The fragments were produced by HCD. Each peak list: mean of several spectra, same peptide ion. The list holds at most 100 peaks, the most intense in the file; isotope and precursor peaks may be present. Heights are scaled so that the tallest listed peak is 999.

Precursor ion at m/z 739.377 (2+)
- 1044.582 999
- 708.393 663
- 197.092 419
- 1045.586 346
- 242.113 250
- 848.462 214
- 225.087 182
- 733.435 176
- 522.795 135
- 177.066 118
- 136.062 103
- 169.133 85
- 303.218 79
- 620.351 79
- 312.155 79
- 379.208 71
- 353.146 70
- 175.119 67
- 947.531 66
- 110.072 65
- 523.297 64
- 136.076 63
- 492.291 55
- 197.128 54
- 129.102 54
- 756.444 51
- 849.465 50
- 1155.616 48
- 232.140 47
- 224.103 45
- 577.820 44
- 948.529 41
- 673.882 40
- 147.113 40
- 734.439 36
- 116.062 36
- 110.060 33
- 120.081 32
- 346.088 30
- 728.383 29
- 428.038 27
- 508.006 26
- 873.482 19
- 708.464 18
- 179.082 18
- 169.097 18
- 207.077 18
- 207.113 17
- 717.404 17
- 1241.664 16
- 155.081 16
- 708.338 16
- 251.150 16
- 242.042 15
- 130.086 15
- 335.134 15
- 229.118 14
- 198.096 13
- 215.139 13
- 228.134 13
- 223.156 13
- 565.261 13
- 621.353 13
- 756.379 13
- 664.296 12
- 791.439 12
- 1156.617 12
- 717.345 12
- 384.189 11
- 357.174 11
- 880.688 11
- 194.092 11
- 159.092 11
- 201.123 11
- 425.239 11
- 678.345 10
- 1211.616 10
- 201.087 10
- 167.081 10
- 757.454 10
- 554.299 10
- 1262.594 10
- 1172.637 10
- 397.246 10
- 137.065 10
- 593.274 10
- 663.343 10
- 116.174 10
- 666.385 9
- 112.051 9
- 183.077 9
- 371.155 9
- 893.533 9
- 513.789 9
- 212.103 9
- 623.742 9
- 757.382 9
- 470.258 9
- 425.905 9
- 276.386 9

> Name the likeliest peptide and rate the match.
1) M[+15.9949]SAQPVDIQIFGR	99%

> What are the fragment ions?
120.081 [immonium F], 175.119 [y1+], 207.077 [a2+], 232.140 [y2+], 242.113 [b3-CH4SO+], 312.155 [int PVD], 357.174 [int DIQ], 379.208 [y3+], 384.189 [int SAQP], 425.239 [int PVDI], 470.258 [int DIQI], 492.291 [y4+], 513.789 [y9-H2O++], 522.795 [y9++], 523.297 [y9++ iso1], 577.820 [y10-H2O++], 620.351 [y5+], 621.353 [y5+ iso1], 666.385 [int PVDIQI], 733.435 [y6+], 734.439 [y6+ iso1], 848.462 [y7+], 849.465 [y7+ iso1], 947.531 [y8+], 948.529 [y8+ iso1], 1044.582 [y9+], 1045.586 [y9+ iso1], 1155.616 [y10-NH3+], 1156.617 [y10-NH3+ iso1], 1172.637 [y10+]

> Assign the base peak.
The peak at m/z 1044.582 is y9+: the last 9 residues (PVDIQIFGR), charge 1+.

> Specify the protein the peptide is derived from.
Cell division protein ZapA (zapA, P0ADS2), residues 1 to 13.

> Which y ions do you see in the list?
y1, y2, y3, y4, y5, y6, y7, y8, y9 and y10.